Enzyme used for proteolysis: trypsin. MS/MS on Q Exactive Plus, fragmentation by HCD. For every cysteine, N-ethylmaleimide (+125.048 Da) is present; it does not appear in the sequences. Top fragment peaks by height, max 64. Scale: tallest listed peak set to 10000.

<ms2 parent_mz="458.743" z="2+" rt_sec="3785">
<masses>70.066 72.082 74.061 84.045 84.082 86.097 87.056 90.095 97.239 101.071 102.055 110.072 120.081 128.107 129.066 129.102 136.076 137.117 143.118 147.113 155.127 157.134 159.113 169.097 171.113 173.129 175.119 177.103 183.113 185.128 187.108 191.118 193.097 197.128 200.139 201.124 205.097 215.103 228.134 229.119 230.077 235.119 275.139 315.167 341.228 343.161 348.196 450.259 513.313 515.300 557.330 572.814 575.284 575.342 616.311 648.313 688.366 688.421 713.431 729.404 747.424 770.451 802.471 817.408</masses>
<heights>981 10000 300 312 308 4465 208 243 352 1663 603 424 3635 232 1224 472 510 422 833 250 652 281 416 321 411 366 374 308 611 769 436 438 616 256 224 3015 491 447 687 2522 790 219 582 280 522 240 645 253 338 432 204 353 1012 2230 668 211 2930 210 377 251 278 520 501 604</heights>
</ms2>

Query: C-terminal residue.
Arginine, i.e. R.

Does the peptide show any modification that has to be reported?
Yes (a heavy SILAC label on R7).

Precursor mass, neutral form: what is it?
The calculation (m/z − 1.00728) × 2 returns 915.471 Da.

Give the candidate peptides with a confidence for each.
VELDFQR[+10.0083]
Estimated probability: 95%

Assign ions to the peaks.
72.082 imm V, 84.045 imm E-H2O, 86.097 imm L/I, 101.071 imm Q, 102.055 imm E, 120.081 imm F, 185.128 y1, 201.124 a2, 229.119 b2, 575.284 y4, 688.366 y5, 817.408 y6

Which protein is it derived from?
Splicing factor 3A subunit 3 (noi, O46106), residues 212 to 218.

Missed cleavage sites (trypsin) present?
None present.